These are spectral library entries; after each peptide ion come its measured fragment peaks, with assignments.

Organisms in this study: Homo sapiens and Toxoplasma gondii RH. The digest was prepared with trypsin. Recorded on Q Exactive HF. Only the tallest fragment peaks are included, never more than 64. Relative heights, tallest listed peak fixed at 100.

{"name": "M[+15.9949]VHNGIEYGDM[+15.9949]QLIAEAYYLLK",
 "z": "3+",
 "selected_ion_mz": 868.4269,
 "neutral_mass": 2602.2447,
 "productMz": [1450.7578,1263.6427,1221.6283,1158.5875,1156.5981,1135.5773,1132.4677,1111.5294,1094.5793,1083.6082,1059.5531,1044.5197,1027.5157,1020.5259,1013.4791,1010.4915,1001.0158,988.4942,984.4697,977.4666,970.5312,965.3849,960.4379,949.5099,932.4693,929.4951,919.4760,911.4750,899.5005,881.4315,878.4743,866.4817,841.4371,824.4233,808.4069,797.3658,770.4457,765.3913,737.3998,730.4344,729.3986,724.3283,720.3366,704.3836,699.4075,686.3751,668.3206,660.3098,640.2671,632.3320,618.3203,607.3104,591.3015,582.2980,578.8016,566.7442,552.2784,536.3498,528.2523,476.2723,431.1929,402.2481,398.1768,136.0762],
 "ab": [18,12,69,14,100,16,28,11,9,45,9,9,11,10,9,26,40,8,30,7,51,8,20,21,14,8,18,23,9,26,39,77,9,7,6,14,8,39,43,4,12,8,4,5,5,3,11,4,11,16,11,5,5,11,14,3,4,4,3,3,5,5,4,4],
 "label": ["","","","","","","b10","","","y9","","y18-H2O 2+","","","","","","","","","y8","","b8","","","","","","y7","","","","","","","b7","y6","","","","","","","","y5","","b6","","b11 2+","","","","","","","b10 2+","","y4","","","","","internal AYY","imm. Y"]}
Estimated confidence: confident